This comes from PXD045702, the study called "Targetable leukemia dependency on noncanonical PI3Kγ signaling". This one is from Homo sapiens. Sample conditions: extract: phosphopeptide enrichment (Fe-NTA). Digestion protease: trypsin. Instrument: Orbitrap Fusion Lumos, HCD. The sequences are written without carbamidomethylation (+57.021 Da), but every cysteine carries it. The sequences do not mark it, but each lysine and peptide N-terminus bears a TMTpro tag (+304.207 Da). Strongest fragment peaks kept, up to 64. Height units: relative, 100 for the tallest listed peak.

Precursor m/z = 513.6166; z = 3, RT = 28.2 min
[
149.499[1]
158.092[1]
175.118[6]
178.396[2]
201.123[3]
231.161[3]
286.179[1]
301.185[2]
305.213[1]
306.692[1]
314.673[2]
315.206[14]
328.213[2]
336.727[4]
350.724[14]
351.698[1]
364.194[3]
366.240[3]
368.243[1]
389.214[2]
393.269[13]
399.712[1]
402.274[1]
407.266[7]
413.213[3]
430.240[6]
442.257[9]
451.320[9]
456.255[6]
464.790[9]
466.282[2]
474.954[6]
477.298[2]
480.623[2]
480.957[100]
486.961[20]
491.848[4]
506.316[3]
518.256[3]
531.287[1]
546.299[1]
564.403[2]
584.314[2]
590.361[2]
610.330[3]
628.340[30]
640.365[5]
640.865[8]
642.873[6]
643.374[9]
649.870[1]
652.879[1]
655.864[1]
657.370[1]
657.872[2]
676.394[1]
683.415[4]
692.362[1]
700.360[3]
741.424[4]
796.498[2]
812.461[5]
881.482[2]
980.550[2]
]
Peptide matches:
- RVS[Phospho]ALPTPASR [near certain]
Elemental formula: C57[13C]7H113N18[15N]2O21P
Monoisotopic mass: 1537.8302 Da
Share of listed intensity explained: 59%
Bond coverage: 7 of 10
Protein: G2 and S phase-expressed protein 1 (GTSE1, Q9NYZ3)
Species: Homo sapiens
Observed mass: 1537.828 Da
Explained peaks:
y1	175.118
y4	430.240
y5	531.287
y6	628.340
y6++	314.673
y7	741.424
y8	812.461
b1++	231.161
b3++	364.194
b4++	399.712
b5++	456.255
y1-NH3	158.092
y4-NH3	413.213
y6-H2O	610.330
y9-H3PO4	881.482
y10-H3PO4	980.550
b3-H3PO4++	315.206
b4-H3PO4++	350.724
b5-H3PO4++	407.266
b7-H3PO4++	506.316
b7-H2O++	546.299
b9-H3PO4++	590.361
parent-H3PO4+++	480.957
tag ion	305.213